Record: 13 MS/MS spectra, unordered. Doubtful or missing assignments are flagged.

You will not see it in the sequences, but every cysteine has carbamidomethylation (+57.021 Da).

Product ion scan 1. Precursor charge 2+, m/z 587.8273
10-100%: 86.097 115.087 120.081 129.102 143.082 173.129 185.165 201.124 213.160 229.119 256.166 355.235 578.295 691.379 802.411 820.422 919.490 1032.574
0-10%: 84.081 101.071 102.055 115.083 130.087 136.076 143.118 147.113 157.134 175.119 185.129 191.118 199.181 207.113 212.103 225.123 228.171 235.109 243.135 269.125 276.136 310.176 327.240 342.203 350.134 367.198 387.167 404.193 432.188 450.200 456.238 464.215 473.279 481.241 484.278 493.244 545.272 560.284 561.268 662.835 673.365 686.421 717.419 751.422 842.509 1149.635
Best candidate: (+42.01)-VLVELPNGYK as its M+1 isotope
Confidence: 0.90
Formula: C55H88N12O16; Bonds covered: 9 of 9; Order not shown by the fragments: none
Marked peaks:
y5	578.295
y7	820.422
y8	919.490
y6	691.379
L/I immonium	86.097
y9	1032.574
LV-CO internal	185.165
LV internal	213.160
y1-H2O	129.102
VE-CO internal	201.124
VE internal	229.119
y7-H2O	802.411
y5-NH3	561.268
LVE internal	342.203
PNGY internal	432.188
y3	367.198
y1	147.113
PNG internal	269.125
Y immonium	136.076
K-NH3 immonium	84.081
y4	481.241
PN internal	212.103
y1-NH3	130.087
y4-NH3	464.215
E immonium	102.055
y2	310.176
EL-H2O internal	225.123
EL internal	243.135

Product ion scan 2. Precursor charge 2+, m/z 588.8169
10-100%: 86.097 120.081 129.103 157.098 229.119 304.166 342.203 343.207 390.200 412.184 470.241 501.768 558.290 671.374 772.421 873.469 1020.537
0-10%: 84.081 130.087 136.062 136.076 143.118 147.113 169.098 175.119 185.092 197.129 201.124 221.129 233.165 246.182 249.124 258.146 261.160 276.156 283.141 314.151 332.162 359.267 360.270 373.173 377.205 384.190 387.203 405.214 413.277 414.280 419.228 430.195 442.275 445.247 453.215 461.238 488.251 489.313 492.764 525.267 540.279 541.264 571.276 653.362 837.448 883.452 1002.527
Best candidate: (+42.01)-IFTTLPANEK as its M+1 isotope
Confidence: 0.90
Formula: C54H86N12O17; Bonds covered: 9 of 9; Order not shown by the fragments: none
Marked peaks:
y5	558.290
y1-H2O	129.103
y8	873.469
F immonium	120.081
y7	772.421
y6	671.374
y9	1020.537
L/I immonium	86.097
PANE internal	412.184
y9-H2O²⁺	501.768
y3	390.200
y1	147.113
y9-H2O	1002.527
y5-NH3	541.264
PAN internal	283.141
FT-CO internal	221.129
K-NH3 immonium	84.081
y1-NH3	130.087
b8-NH3	883.452
y3-NH3	373.173
y5-H2O	540.279
FT internal	249.124
y4	461.238
y2	276.156
y2-H2O	258.146
y6-H2O	653.362
PA internal	169.098

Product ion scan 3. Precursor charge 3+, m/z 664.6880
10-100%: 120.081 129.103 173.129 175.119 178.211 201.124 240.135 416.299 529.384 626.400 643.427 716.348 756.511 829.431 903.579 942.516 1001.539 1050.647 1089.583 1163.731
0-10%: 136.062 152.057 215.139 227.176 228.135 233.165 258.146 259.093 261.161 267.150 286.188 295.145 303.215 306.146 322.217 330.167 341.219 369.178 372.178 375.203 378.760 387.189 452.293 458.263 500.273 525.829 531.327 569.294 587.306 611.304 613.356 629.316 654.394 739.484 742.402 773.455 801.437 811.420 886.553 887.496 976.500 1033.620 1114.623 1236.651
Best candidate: (+42.01)-ISKSEEIYGY(+79.97)IGIIKR as its M+1 isotope
Confidence: 0.90
Formula: C88H144N21O29P; Bonds covered: 10 of 15; Order not shown by the fragments: I1-S4, Y10-G12
Marked peaks:
b7	829.431
y7	942.516
y1	175.119
b6	716.348
y3	416.299
y4	529.384
b5	587.306
y8²⁺	500.273
a2	215.139
a7	801.437
y2	303.215
b5-H2O	569.294
y2-NH3	286.188
EEI internal	372.178
b7-H2O	811.420
b4	458.263

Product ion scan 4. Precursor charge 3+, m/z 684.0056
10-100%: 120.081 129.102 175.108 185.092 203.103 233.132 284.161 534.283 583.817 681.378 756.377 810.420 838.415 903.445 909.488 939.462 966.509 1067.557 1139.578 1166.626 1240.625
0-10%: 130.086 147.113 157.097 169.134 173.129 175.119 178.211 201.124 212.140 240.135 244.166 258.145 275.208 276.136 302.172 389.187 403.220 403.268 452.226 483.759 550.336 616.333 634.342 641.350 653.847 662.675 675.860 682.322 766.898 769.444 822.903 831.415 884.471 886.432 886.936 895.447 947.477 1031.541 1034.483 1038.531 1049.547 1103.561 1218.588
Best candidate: no reliable match

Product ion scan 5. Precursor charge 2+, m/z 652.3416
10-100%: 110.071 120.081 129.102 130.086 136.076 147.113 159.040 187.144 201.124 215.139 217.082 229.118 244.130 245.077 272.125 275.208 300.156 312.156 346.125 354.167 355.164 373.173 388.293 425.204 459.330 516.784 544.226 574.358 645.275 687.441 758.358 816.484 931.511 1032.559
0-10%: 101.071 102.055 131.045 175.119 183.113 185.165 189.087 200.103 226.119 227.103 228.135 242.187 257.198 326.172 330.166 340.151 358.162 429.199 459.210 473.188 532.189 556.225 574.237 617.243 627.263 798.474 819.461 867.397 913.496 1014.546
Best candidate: (+42.01)-DITDEIDAIKK as its M+1 isotope
Confidence: 0.90
Formula: C56H95N13O22; Bonds covered: 9 of 10; Order not shown by the fragments: D1-I2
Marked peaks:
y9	1032.559
y8	931.511
y1-H2O	129.102
ID-CO internal	201.124
y2	275.208
y7	816.484
y5	574.358
y1	147.113
b3-H2O	354.167
y4	459.330
y6	687.441
TDE internal	346.125
ID internal	229.118
y1-NH3	130.086
TD internal	217.082
y9²⁺	516.784
IDA internal	300.156
IT internal	215.139
DE internal	245.077
y3	388.293
ITD-H2O internal	312.156
IT-CO internal	187.144
b3-H2O+i	355.164
y9-H2O	1014.546
y7-H2O	798.474
ITD internal	330.166
y2-H2O	257.198
DEID internal	473.188
IK internal	242.187
ITDE internal	459.210
EIDA internal	429.199
E immonium	102.055
TD-CO internal	189.087
DEI internal	358.162
DEI-H2O internal	340.151
y8-H2O	913.496

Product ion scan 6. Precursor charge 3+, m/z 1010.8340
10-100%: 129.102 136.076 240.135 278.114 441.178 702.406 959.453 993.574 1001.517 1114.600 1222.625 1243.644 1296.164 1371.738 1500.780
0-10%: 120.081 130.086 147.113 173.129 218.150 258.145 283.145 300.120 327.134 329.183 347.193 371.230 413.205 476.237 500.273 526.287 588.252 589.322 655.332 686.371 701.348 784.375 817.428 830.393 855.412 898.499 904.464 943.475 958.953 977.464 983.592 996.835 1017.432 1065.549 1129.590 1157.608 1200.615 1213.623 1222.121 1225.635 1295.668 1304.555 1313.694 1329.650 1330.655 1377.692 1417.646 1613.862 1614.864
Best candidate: (+42.01)-AYYFEGKDGTEIIEKEIPSDLLEEAK as its M+1 isotope
Confidence: 0.99
Formula: C137H209N29O48; Bonds covered: 17 of 25; Order not shown by the fragments: A1-Y3, G6-I12
Marked peaks:
y9	1001.517
Y immonium	136.076
y1-H2O	129.102
y10	1114.600
y11	1243.644
y22²⁺+i	1222.625
y12	1371.738
EK-H2O internal	240.135
y13	1500.780
y23²⁺+i	1296.164
y6	702.406
y4	476.237
y2	218.150
y21²⁺	1157.608
PSDLLE internal	655.332
y14+i	1614.864
PSD internal	300.120
y3	347.193
y14	1613.862
y22²⁺	1222.121
y1	147.113
y11-H2O	1225.635
F immonium	120.081
y23²⁺	1295.668
EK internal	258.145
IEK internal	371.230
IPSD internal	413.205
y8	904.464
y22-NH3²⁺	1213.623
PSDLL internal	526.287
y5	589.322
IEKE internal	500.273
y7	817.428
YY internal	327.134
y1-NH3	130.086
y12²⁺	686.371
y3-H2O	329.183

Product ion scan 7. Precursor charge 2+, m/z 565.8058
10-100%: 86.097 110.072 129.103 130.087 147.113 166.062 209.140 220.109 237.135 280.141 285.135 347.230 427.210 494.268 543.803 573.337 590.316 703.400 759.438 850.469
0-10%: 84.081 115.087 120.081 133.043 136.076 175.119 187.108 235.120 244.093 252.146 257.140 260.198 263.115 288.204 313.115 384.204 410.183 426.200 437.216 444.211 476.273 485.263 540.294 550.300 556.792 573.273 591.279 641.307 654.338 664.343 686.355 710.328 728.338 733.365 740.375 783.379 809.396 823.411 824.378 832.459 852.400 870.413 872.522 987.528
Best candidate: (+42.01)-VHFLNESIK as its M+2 isotope
Confidence: 0.90
Formula: C52H81N13O15; Bonds covered: 8 of 8; Order not shown by the fragments: none
Marked peaks:
y7	850.469
y8²⁺	494.268
H immonium	110.072
y6	703.400
y1	147.113
L/I immonium	86.097
y1-H2O	129.103
y1-NH3	130.087
y5	590.316
y3	347.230
HF internal	285.135
y2	260.198
K-NH3 immonium	84.081
HF-CO internal	257.140
y8	987.528
y4	476.273
F immonium	120.081
NE internal	244.093
y8-H2O²⁺	485.263
LNES internal	444.211
y7-H2O	832.459

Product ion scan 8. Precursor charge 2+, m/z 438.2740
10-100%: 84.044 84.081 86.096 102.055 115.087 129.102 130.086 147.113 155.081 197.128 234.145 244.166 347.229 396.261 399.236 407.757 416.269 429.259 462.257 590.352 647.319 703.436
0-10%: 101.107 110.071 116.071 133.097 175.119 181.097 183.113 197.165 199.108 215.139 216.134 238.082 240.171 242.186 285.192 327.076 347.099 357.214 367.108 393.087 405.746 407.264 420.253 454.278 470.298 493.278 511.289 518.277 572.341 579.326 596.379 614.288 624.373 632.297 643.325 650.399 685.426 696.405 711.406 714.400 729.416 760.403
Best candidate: no reliable match

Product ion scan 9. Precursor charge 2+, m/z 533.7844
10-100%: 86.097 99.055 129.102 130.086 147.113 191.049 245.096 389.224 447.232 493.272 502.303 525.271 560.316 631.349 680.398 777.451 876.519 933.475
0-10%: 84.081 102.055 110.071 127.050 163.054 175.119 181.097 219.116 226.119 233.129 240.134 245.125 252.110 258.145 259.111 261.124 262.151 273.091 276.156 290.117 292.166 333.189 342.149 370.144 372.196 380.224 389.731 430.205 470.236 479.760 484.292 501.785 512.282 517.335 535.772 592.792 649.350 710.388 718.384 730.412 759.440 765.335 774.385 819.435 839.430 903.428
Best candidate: (+42.01)-M(+15.99)VPYKIEK as its M+1 isotope
Confidence: 0.90
Formula: C49H80N10O14S; Bonds covered: 6 of 7; Order not shown by the fragments: K5-I6
Marked peaks:
y6	777.451
L/I immonium	86.097
PYKIE internal	631.349
y1-H2O	129.102
y1	147.113
y7	876.519
PYKI internal	502.303
PYK internal	389.224
y5	680.398
y1-NH3	130.086
K-NH3 immonium	84.081
y4	517.335
y2-H2O	258.145
a2	261.124
y2	276.156
y6-H2O	759.440
E immonium	102.055
y6-H2O²⁺	380.224

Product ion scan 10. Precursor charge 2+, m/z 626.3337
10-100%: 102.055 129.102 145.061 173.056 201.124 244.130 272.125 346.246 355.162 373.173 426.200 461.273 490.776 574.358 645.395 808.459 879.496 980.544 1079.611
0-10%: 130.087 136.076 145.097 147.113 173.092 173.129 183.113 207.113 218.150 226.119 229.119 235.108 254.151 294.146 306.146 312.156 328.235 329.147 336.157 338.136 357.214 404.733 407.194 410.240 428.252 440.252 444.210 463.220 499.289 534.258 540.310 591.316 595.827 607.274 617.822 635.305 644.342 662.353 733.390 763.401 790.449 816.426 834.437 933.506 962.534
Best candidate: (+42.01)-EVTAYALDKAK as its M+1 isotope
Confidence: 0.90
Formula: C56H91N13O19; Bonds covered: 10 of 10; Order not shown by the fragments: none
Marked peaks:
y9	980.544
y7	808.459
y8	879.496
y6	645.395
y5	574.358
y1-H2O	129.102
y3	346.246
y10	1079.611
y4	461.273
DK internal	244.130
E immonium	102.055
y2-NH3	201.124
y9²⁺	490.776
Y immonium	136.076
y2	218.150
AY internal	235.108
y1	147.113
TAYA internal	407.194
YALD internal	463.220
TA internal	173.092
TA-CO internal	145.097
AYA internal	306.146
LDK internal	357.214
ALDK internal	428.252
TAY internal	336.157
y7²⁺	404.733
y10²⁺	540.310
LD internal	229.119
y1-NH3	130.087
AY-CO internal	207.113
y8²⁺	440.252
y9-H2O	962.534
y7-H2O	790.449
y3-H2O	328.235

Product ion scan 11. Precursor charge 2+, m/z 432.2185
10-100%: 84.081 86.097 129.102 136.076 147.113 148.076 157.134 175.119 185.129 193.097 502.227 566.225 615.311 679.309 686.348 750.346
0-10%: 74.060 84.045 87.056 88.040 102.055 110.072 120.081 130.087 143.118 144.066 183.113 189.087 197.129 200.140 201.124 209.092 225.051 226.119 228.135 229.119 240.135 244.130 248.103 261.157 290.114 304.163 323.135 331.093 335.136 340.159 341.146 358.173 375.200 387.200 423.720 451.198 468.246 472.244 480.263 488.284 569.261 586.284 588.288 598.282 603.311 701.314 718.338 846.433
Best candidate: LALDM(+15.99)ER
Confidence: 0.99
Formula: C35H62N10O13S; Error: +0.7 ppm; Bonds covered: 6 of 6; Order not shown by the fragments: none
Marked peaks:
L/I immonium	86.097
y5-CH4SO	615.311
a2	157.134
y5	679.309
y6-CH4SO	686.348
y4	566.225
y6	750.346
b2	185.129
y4-CH4SO	502.227
y1	175.119
y3-CH4SO	387.200
y3	451.198
E immonium	102.055
E-H2O immonium	84.045
LD-CO internal	201.124
y5²⁺	340.159
D immonium	88.040
y2	304.163
LD internal	229.119

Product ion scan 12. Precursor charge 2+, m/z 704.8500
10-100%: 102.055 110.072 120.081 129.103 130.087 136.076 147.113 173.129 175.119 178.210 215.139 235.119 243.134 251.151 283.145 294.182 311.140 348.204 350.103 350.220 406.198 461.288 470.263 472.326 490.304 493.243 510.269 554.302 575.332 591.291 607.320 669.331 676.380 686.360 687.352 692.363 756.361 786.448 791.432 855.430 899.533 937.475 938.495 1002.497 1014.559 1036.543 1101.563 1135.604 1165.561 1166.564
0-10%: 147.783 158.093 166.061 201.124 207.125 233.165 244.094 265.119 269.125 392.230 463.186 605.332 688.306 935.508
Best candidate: LEYFVSDM(+15.99)IFK as its M+1 isotope
Confidence: 0.99
Formula: C67H98N12O19S; Bonds covered: 8 of 10; Order not shown by the fragments: L1-E2, M8-I9
Marked peaks:
b2	243.134
a2	215.139
Y immonium	136.076
y1-H2O	129.103
F immonium	120.081
y7	855.430
y6	756.361
y8-CH4SO	938.495
y6-CH4SO	692.363
y7-CH4SO	791.432
y9-CH4SO	1101.563
y8	1002.497
b3	406.198
y2	294.182
y1	147.113
y9+i	1166.564
y9	1165.561
y8-NH3²⁺	493.243
SDM(+15.99) internal	350.103
y4-CH4SO	490.304
y4	554.302
y5	669.331
E immonium	102.055
y1-NH3	130.087
SDM(+15.99)I internal	463.186
y5-CH4SO	605.332

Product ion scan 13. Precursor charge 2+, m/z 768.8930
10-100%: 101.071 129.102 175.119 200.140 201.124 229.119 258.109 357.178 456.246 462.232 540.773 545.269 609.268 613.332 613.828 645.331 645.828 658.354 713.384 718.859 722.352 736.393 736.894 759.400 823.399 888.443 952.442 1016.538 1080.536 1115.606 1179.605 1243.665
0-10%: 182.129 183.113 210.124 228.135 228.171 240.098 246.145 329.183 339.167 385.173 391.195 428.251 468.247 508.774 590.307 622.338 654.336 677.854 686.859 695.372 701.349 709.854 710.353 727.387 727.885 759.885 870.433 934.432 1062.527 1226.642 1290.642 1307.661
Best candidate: VEQVKETLM(+15.99)ASER as its M+1 isotope
Confidence: 0.99
Formula: C63H110N18O24S; Bonds covered: 11 of 12; Order not shown by the fragments: S11-E12
Marked peaks:
b3	357.178
y9-CH4SO	1016.538
y8-CH4SO	888.443
y8	952.442
y9	1080.536
p-CH4SO²⁺+i	736.894
p-CH4SO²⁺	736.393
y7-CH4SO	759.400
y10-CH4SO	1115.606
b2	229.119
Q immonium	101.071
y7	823.399
a2	201.124
y10	1179.605
y11-NH3²⁺	645.828
EQ internal	258.109
b4	456.246
y5-CH4SO	545.269
y6-CH4SO	658.354
y1	175.119
y4	462.232
y9²⁺	540.773
QV-CO internal	200.140
y6	722.352
y11-H2O²⁺	645.331
y11-CH4SO	1243.665
b6	713.384
y5	609.268
y12²⁺	718.859
QV internal	228.135
y12-CH4SO²⁺	686.859
a4	428.251
EQ-H2O internal	240.098
y11	1307.661
VK internal	228.171
y3	391.195
y10²⁺	590.307
y11²⁺	654.336
y12-H2O²⁺+i	710.353
y9-CH4SO²⁺	508.774
y12-H2O²⁺	709.854
y8-H2O	934.432
p-NH3²⁺	759.885
b3-H2O	339.167
b6-H2O	695.372
y11-CH4SO²⁺	622.338
y9-H2O	1062.527
a3	329.183
y11-NH3	1290.642

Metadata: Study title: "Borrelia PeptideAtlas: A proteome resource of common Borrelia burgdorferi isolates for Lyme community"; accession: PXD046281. The sample derives from Borreliella burgdorferi.